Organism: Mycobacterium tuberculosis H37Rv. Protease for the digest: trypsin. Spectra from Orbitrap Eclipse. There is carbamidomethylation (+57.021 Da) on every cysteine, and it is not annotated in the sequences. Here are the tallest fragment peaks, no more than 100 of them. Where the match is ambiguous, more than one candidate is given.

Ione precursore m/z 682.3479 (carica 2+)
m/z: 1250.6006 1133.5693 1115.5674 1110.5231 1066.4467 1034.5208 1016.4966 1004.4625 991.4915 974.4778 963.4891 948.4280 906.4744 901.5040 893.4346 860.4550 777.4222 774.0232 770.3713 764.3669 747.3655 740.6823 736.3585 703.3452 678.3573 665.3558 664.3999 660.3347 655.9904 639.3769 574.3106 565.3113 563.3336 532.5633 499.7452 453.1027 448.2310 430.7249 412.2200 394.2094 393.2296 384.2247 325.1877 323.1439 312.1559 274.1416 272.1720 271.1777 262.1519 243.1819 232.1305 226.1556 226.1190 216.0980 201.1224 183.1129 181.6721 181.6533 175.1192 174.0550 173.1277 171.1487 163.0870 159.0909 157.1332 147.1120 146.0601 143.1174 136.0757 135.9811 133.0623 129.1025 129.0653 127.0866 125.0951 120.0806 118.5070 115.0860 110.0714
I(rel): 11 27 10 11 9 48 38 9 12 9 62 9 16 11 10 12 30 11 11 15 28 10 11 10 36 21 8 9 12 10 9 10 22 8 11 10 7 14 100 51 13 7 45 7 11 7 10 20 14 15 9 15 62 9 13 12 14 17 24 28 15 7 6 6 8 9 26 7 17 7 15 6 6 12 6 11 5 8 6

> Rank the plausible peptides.
LSEAGEVDAVFAR
Confidence: 99%
Next best: none

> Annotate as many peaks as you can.
963.4891 [y9] | 1034.5208 [y10] | 1016.4966 [y10-H2O] | 678.3573 [y6] | 777.4222 [y7] | 175.1192 [y1] | 563.3336 [y5] | 906.4744 [y8] | 173.1277 [a2] | 201.1224 [b2] | 393.2296 [y3] | 183.1129 [b2-H2O] | 120.0806 [imm(F)] | 1250.6006 [y12] | 312.1559 [b3-H2O] | 660.3347 [y6-H2O]

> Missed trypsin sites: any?
No site was missed.

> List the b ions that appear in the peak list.
b2.